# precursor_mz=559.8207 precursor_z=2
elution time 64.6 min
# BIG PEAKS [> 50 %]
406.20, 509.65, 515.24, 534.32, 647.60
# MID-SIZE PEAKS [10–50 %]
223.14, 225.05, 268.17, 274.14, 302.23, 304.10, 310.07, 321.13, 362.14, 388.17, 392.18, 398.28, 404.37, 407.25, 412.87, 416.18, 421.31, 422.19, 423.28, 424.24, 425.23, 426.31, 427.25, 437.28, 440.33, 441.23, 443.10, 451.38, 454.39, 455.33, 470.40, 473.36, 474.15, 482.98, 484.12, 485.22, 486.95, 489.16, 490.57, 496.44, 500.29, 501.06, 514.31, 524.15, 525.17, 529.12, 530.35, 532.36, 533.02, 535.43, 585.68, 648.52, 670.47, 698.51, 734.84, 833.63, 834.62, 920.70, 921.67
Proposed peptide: TPSWLIFVR, probability 99%
Modified residues: none; Calculated monoisotopic mass: 1117.6284 Da; Mass error: -1.4 ppm; Backbone bonds with an ion: 7 of 8; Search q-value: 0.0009
Peak annotations:
ion	m/z
y5+	647.60
y4+	534.32
y8++	509.65
y3+	421.31
y6+	833.63
y7+	920.70
y5+ isotope	648.52
y2+	274.14
y6+ isotope	834.62
b3-H2O+	268.17
y7+ isotope	921.67
y3-NH3+	404.37
y3+ isotope	422.19
y4+ isotope	535.43
b6+	698.51

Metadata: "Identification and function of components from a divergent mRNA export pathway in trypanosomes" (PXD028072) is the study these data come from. The sample is from Trypanosoma cruzi Dm28c. Sample details: strain: Dm28c; genotype: wild type. Protease used: trypsin. Run on LTQ Orbitrap XL ETD. Expect fragment mass errors of up to 0.5 m/z.